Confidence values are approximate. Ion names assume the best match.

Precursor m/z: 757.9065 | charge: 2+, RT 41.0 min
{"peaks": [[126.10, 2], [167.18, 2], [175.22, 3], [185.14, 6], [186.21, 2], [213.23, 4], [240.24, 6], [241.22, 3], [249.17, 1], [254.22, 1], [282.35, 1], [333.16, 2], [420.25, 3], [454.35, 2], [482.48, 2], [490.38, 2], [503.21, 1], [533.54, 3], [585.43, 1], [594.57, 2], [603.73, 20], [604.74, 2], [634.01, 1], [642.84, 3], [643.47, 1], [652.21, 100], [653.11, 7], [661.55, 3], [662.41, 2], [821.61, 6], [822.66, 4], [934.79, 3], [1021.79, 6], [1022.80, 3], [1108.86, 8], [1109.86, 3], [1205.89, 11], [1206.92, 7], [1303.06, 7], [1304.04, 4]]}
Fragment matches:
- y1, 175.22
- y4, 420.25
- y5, 533.54
- y6, 661.55
- y7, 821.61
- y8, 934.79
- y9, 1021.79
- y10, 1108.86
- y11, 1205.89
- y11++, 603.73
- y12, 1303.06
- y12++, 652.21
- b2, 213.23
- y11-H2O++, 594.57
- y6 isotope, 662.41
- y7 isotope, 822.66
- y9 isotope, 1022.80
- y10 isotope, 1109.86
- y11 isotope, 1206.92
- y12 isotope, 1304.04
Proposed peptides: {"VLPPSSLC[+57.0215]QLSSAR": "99%"}
Elemental formula: C64H111N19O21S | Matched intensity: 80% | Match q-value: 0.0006 | Order taken from the database: V1-L2, S11-A13

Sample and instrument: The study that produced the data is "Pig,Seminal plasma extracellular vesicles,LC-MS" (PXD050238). The biological material was derived from Sus scrofa domesticus. Recorded for this sample: strain: Yorkshire; material: seminal plasma extracellular vesicles; extract: ultracentrifugation-isolated vesicles, urea lysis, FASP trypsin digest. Digestion: trypsin. The instrument in this experiment was Orbitrap Fusion; ions were fragmented by HCD. Expect fragment mass errors of up to 0.5 m/z.